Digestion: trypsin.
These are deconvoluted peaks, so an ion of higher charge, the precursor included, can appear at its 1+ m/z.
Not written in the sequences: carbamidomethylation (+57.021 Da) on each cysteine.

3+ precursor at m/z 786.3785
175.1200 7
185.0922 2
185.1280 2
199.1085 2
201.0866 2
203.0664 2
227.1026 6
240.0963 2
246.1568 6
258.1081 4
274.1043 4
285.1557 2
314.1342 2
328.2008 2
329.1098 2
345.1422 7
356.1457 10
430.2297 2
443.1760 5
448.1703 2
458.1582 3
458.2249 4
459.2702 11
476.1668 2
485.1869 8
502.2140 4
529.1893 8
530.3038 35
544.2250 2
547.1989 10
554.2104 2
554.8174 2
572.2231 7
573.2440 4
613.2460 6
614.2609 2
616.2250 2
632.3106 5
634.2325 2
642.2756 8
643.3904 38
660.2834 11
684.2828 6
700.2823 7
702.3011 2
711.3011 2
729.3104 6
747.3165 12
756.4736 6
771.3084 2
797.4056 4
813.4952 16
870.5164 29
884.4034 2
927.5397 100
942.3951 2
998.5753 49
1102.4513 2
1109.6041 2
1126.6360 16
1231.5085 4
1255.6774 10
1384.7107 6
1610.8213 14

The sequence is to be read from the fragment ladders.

Since the precursor at m/z 786.3785 has charge 3+, its neutral mass is 2356.114 Da.

y series, C-terminal end first, starting from the mass of water plus a proton (19.018):
y1 175.1200: +156.1022 = R
y2 246.1568: +71.0368 = A
y4 459.2702: +213.1134 = a mass that would fit G + R, or N + V
y5 530.3038: +71.0336 = A
y6 643.3904: +113.0866 = L/I
y7 756.4736: +113.0832 = L/I
y8 813.4952: +57.0216 = G
y9 870.5164: +57.0212 = G
y10 927.5397: +57.0233 = G
y11 998.5753: +71.0356 = A
y12 1126.6360: +128.0607 = Q
y13 1255.6774: +129.0414 = E
y14 1384.7107: +129.0333 = E
y16 1610.8213: +226.1106 = a mass that would fit E + P
Last y ion to whole peptide (MH+): 746.30 = an unread stretch

The b series goes from the N-terminus, and its starting value is a proton (1.007):
b2 203.0664: +202.0591 = a mass that would fit A + M, or D + S
b? 476.1668: +273.1004 = a mass that would fit C(+57.02) + L/I, or S + W
b? 547.1989: +71.0321 = A
b? 660.2834: +113.0845 = L/I
b? 747.3165: +87.0331 = S
b? 1102.4513: +355.1348 = an unread stretch
b? 1231.5085: +129.0572 = E

These steps get as far as [202.0591 Da][273.1004 Da]ALS[226.1106 Da]EEQAGGGLLA[213.1134 Da]AR, leaving the gaps open. Any L could be I.

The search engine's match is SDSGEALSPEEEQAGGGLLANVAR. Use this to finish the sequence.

- SD: calculated 202.059, observed 202.0591
- SGE: calculated 273.096, observed 273.1004
- PE: calculated 226.095, observed 226.1106
- NV: calculated 213.111, observed 213.1134
The whole peptide comes to 2356.114 Da, against 2356.114 measured.

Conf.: very high
Interpreted peaks: 175.1200 is y1+ | 185.0922 is internal SP | 185.1280 is internal AL | 199.1085 is internal PE-CO | 201.0866 is internal EA | 203.0664 is b2+ | 227.1026 is internal PE | 240.0963 is internal EQ-H2O | 246.1568 is y2+ | 258.1081 is internal EQ | 274.1043 is internal SGE | 285.1557 is internal ANV | 314.1342 is internal SPE | 328.2008 is y3-NH3+ | 329.1098 is b4-H2O+ | 345.1422 is internal SGEA | 356.1457 is internal PEE | 443.1760 is internal SPEE | 448.1703 is a5+ | 459.2702 is y4+ | 476.1668 is b5+ | 485.1869 is internal PEEE | 529.1893 is b6-H2O+ | 530.3038 is y5+ | 547.1989 is b6+ | 613.2460 is internal PEEEQ | 642.2756 is b7-H2O+ | 643.3904 is y6+ | 660.2834 is b7+ | 684.2828 is internal PEEEQA | 729.3104 is b8-H2O+ | 747.3165 is b8+ | 756.4736 is y7+ | 797.4056 is y16-NH3++ | 813.4952 is y8+ | 870.5164 is y9+ | 927.5397 is y10+ | 998.5753 is y11+ | 1102.4513 is b11+ | 1109.6041 is y12-NH3+ | 1126.6360 is y12+ | 1231.5085 is b12+ | 1255.6774 is y13+ | 1384.7107 is y14+ | 1610.8213 is y16+